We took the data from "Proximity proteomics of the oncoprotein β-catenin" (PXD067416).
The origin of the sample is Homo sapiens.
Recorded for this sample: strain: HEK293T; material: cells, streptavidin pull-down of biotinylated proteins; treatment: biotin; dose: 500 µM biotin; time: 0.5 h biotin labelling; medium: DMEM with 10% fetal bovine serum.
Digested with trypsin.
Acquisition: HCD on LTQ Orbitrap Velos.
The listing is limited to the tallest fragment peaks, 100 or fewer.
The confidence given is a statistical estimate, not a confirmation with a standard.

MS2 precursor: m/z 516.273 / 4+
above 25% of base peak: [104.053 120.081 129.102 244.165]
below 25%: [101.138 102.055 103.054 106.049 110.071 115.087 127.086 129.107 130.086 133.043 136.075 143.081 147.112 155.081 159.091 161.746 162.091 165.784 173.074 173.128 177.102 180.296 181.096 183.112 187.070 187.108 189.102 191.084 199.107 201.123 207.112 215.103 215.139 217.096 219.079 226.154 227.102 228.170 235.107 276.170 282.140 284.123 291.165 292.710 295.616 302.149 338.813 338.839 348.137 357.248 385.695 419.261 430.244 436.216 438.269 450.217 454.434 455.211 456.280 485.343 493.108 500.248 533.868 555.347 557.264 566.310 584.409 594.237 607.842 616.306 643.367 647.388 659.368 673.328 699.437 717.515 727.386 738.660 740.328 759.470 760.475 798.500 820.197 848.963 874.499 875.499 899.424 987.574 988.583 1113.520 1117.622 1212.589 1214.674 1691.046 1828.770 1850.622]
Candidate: FSMPGFKGEGPEVDVKLPK
Probability correct: 99%
Other contenders: none
PTMs: none | Formula: C95H148N22O27S | Calculated mass: 2061.0605 Da | Explained intensity: 68% | Cleavages seen: 9 of 18 | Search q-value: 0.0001 | Protein: Neuroblast differentiation-associated protein AHNAK (AHNAK, Q09666) | Protein positions: 1390-1408 | Residues the ladder does not order: F1-S2, P4-E12
Fragment assignments:
- Imm-E, 102.055
- Imm-M, 104.053
- Imm-F, 120.081
- PG-CO internal, 127.086
- y1-H2O, 129.102
- y1-NH3, 130.086
- y1, 147.112
- PG internal, 155.081
- GE internal, 187.070
- VD-CO internal, 187.108
- SM-CO internal, 191.084
- PE-CO internal, 199.107
- a2, 207.112
- VD internal, 215.103
- b2-H2O, 217.096
- SM internal, 219.079
- y2-H2O, 226.154
- PE internal, 227.102
- VK internal, 228.170
- b2, 235.107
- y2, 244.165
- FK internal, 276.170
- EGP internal, 284.123
- y5²⁺, 292.710
- PGF internal, 302.149
- b3-H2O, 348.137
- y3, 357.248
- PGFK internal, 430.244
- DVKL internal, 456.280
- y4, 485.343
- y16³⁺, 566.310
- y5, 584.409
- PGFKGE internal, 616.306
- y6, 699.437
- y7, 798.500
- y16²⁺, 848.963